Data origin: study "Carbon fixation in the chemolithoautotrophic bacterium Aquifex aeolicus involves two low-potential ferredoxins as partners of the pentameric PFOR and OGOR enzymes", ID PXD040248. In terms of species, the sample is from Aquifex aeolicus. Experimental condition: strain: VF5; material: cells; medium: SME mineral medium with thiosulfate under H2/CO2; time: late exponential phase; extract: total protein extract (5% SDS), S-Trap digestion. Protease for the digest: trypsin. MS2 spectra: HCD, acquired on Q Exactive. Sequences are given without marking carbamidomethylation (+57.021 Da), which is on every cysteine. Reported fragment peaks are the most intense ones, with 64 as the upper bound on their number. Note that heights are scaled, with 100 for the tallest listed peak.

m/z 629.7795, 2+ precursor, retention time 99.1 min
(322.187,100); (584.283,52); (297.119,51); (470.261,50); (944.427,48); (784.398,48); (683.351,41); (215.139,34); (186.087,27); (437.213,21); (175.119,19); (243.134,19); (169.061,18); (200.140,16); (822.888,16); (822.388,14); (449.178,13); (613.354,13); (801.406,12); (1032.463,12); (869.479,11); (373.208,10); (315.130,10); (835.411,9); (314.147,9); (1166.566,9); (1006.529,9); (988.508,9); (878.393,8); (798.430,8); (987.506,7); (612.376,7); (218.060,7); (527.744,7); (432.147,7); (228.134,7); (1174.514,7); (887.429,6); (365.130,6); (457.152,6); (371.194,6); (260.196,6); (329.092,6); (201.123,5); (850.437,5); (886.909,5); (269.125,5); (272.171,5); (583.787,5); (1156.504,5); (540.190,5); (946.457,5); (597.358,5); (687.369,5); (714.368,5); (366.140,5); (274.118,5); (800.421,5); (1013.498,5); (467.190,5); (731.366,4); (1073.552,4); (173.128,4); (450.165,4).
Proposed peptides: {"EGQCTVFDFR": "almost certain, 99%"}
Modifications: only the fixed ones | Elemental formula: C54H79N15O18S | Theoretical neutral mass: 1257.5448 Da | Precursor error: -0.3 ppm | Matched intensity: 51% | Backbone bonds with an ion: 7 of 9 | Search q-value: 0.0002 | Protein's organism: Aquifex aeolicus | Residues the ladder does not order: E1-Q3
Annotation: y1 (175.12) | y2 (322.19) | y3 (437.21) | y4 (584.28) | y5 (683.35) | y6 (784.40) | y7 (944.43) | b3 (315.13) | y8-H2O^2 (527.74) | b2-H2O (169.06) | b3-H2O (297.12) | b4-H2O (457.15) | internal-TV-CO (173.13) | internal-GQ (186.09) | internal-TV (201.12)